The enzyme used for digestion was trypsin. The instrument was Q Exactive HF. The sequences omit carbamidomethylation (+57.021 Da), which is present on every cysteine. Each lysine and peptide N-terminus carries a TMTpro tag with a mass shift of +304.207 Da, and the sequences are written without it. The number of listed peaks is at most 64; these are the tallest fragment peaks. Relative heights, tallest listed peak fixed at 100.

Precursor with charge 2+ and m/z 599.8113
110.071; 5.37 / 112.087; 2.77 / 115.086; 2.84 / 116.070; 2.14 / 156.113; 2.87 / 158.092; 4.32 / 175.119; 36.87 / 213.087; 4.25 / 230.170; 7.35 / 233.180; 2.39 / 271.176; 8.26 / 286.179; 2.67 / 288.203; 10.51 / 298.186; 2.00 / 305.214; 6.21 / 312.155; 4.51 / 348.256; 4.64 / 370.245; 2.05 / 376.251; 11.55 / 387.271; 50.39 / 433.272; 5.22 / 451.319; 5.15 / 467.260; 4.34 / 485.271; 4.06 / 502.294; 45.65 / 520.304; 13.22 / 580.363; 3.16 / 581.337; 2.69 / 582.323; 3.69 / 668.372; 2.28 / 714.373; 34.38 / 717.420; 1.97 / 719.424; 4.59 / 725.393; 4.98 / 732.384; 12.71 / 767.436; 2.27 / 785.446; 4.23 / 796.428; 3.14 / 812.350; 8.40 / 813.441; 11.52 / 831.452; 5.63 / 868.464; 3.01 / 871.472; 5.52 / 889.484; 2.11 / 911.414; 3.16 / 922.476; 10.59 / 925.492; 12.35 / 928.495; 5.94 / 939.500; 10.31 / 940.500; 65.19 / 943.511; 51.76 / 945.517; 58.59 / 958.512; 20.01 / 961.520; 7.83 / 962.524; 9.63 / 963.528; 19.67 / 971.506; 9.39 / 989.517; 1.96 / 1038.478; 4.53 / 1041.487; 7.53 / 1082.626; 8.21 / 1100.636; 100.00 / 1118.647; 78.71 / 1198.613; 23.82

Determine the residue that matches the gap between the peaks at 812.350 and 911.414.
Subtraction gives 99.064, which matches the residue mass of valine (V) (99.068).

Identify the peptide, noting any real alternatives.
AGS[Phospho]PDVLR
Certainty: almost certain
Lower-ranked matches: n/a

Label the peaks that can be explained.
{"112.09": "immonium R-NH3", "158.09": "y1-NH3", "175.12": "y1", "271.18": "y2-NH3", "288.20": "y2", "305.21": "whole tag", "312.16": "int. PDV", "348.26": "a1", "370.25": "y3-NH3", "376.25": "b1", "387.27": "y3", "433.27": "b2", "485.27": "y4-NH3", "502.29": "y4", "581.34": "y5-H2O", "582.32": "y5-NH3", "668.37": "y6-H3PO4", "714.37": "b5-H3PO4", "725.39": "y7-H3PO4", "812.35": "b5", "813.44": "b6-H3PO4", "911.41": "b6", "1198.61": "parent"}

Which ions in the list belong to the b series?
b1, b2, b5 and b6.